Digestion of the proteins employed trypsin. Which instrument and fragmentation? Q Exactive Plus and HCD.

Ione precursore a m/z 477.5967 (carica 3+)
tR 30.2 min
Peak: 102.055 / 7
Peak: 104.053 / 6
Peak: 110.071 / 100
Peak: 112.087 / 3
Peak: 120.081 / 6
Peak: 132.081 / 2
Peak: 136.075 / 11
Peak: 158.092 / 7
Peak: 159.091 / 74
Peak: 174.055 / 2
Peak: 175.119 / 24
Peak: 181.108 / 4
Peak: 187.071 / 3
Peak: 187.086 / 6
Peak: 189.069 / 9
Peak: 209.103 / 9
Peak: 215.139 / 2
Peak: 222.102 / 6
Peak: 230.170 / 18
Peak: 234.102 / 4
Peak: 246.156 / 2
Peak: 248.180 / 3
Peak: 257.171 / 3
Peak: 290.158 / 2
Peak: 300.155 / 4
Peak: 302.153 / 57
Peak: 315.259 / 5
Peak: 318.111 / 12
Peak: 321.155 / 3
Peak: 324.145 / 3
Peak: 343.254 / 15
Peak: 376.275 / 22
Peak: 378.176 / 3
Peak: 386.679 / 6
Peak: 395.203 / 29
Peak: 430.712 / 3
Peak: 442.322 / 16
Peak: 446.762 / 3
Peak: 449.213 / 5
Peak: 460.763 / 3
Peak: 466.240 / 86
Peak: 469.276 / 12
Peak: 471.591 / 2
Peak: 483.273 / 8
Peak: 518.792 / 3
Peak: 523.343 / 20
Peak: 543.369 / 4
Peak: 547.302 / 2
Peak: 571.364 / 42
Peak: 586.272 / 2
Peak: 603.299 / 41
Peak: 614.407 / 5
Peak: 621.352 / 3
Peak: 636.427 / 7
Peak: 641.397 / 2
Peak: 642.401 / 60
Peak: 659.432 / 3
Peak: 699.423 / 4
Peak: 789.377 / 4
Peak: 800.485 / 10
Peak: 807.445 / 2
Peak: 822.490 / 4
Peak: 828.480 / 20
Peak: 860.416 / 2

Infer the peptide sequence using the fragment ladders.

The 3+ precursor at m/z 477.5967 corresponds to a neutral mass of 1429.768 Da.

y ladder, read from the C-terminal end, beginning with water plus a proton (19.018):
y1 175.119: +156.101 = R
y3 395.203: +220.084 = possibly G + Y (order not shown)
y4 466.240: +71.037 = A
y5 603.299: +137.059 = H
y6 789.377: +186.078 = W
y7 860.416: +71.039 = A
The last y ion falls 570.36 short of MH+, which corresponds to an unresolved gap

b series, reading in from the N-terminus, initial value a proton (1.007):
b1 343.254: +342.247 = L/I with the terminal +229.16
b2 442.322: +99.068 = V
b3 571.364: +129.042 = E
b4 642.401: +71.037 = A
b5 828.480: +186.079 = W

That gives [TMT6plex]-LVEAWHA{220.084}R; these steps do not settle the rest. L = Leu or Ile.

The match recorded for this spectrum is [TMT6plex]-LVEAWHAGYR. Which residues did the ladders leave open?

The gap of 220.084 is GY, calculated 220.085.
Peptide mass: 1429.767 Da (calculated).

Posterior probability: 99%
Ion assignments: 102.06 = Imm-E, 110.07 = Imm-H, 112.09 = Imm-R-NH3, 136.08 = Imm-Y, 158.09 = y1-NH3, 159.09 = Imm-W, 175.12 = y1, 181.11 = int(HA-CO), 209.10 = int(HA), 230.17 = cleaved tag, 300.16 = int(VEA), 302.15 = y5(2+), 315.26 = a1, 321.16 = y2-NH3, 324.15 = int(WH), 343.25 = b1, 378.18 = y3-NH3, 386.68 = y6-NH3(2+), 395.20 = y3, 430.71 = y7(2+), 442.32 = b2, 449.21 = y4-NH3, 466.24 = y4, 471.59 = prec-H2O(3+), 483.27 = b6(2+), 518.79 = b7(2+), 543.37 = a3, 547.30 = b8(2+), 571.36 = b3, 586.27 = y5-NH3, 603.30 = y5, 614.41 = a4, 642.40 = b4, 789.38 = y6, 800.49 = a5, 828.48 = b5, 860.42 = y7